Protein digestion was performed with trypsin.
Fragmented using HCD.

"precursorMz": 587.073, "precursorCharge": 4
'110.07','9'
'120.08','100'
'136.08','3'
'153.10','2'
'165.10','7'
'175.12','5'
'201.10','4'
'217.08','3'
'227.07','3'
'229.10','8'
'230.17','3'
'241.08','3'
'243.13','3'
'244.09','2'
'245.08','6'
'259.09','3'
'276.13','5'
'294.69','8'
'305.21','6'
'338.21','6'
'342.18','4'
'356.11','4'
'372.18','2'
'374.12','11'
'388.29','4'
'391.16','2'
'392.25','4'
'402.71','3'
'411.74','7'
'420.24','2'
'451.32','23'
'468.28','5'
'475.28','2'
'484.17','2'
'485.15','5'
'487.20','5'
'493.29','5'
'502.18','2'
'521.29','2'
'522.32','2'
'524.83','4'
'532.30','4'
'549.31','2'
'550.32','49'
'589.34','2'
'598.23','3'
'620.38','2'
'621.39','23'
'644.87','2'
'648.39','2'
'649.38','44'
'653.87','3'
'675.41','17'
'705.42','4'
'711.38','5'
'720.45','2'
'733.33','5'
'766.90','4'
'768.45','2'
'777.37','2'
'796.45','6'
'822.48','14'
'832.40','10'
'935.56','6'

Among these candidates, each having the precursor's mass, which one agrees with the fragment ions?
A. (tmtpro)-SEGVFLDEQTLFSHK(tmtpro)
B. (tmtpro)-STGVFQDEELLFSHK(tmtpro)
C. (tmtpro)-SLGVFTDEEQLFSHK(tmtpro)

B
Counting the matched b and y ions gives 10 for A, 17 for B and 9 for C.

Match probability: 99%
Fragment matches: 451.32 [y1] | 294.69 [y2^2] | 675.41 [y3] | 338.21 [y3^2] | 822.48 [y4] | 411.74 [y4^2] | 935.56 [y5] | 468.28 [y5^2] | 524.83 [y6^2] | 589.34 [y7^2] | 653.87 [y8^2] | 711.38 [y9^2] | 392.25 [b1] | 493.29 [b2] | 550.32 [b3] | 649.38 [b4] | 796.45 [b5] | 644.87 [y8-H2O^2] | 766.90 [y10-NH3^2] | 475.28 [b2-H2O] | 532.30 [b3-H2O] | 522.32 [a3] | 621.39 [a4] | 768.45 [a5] | 217.08 [DE-CO internal] | 227.07 [DE-H2O internal] | 241.08 [EE-H2O internal] | 243.13 [EL internal] | 244.09 [QD internal] | 245.08 [DE internal] | 259.09 [EE internal] | 276.13 [FQ internal] | 356.11 [DEE-H2O internal] | 372.18 [EEL internal] | 374.12 [DEE internal] | 391.16 [FQD internal] | 487.20 [DEEL internal] | 502.18 [QDEE internal] | 110.07 [immonium H] | 120.08 [immonium F] | 305.21 [tag ion]